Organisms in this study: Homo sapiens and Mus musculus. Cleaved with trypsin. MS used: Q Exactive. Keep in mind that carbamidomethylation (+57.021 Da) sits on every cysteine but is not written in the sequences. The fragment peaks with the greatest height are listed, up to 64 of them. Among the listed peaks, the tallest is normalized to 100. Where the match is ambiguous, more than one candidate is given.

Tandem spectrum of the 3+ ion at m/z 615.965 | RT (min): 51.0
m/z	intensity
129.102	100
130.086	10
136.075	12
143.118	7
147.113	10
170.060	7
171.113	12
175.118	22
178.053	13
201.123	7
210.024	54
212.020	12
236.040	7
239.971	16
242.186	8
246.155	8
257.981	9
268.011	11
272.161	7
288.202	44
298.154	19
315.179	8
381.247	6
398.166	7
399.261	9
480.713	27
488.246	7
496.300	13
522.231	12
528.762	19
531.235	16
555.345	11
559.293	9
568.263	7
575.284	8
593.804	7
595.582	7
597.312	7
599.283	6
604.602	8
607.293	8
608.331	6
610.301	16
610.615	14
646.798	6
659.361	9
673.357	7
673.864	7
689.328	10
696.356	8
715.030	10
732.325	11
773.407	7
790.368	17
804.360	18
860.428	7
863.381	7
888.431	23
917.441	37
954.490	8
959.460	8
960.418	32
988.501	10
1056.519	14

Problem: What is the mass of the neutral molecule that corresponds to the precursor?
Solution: 1844.873 Da. Working: subtract the proton mass 1.00728 from the m/z, then multiply by 3.

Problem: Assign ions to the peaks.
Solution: y1+ +R 175.118, y2+ +A 246.155, y4+ +HL 496.300, y5+ +Y 659.361, y6+ +N 773.407, y7+ +D 888.431, y8+ +A 959.460, y9+ +P 1056.519, y9++ 528.762, b5+ 488.246, b6+ +S 575.284, b8+ +TN 790.368, internal NPAD 398.166, imm. Y 136.075

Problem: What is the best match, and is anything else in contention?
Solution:
* SGSKQSTNPADNYHLAR	near certain

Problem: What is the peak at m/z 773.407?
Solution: You are looking at y6+ at m/z 773.407, which corresponds to the last 6 residues (NYHLAR), charge 1+.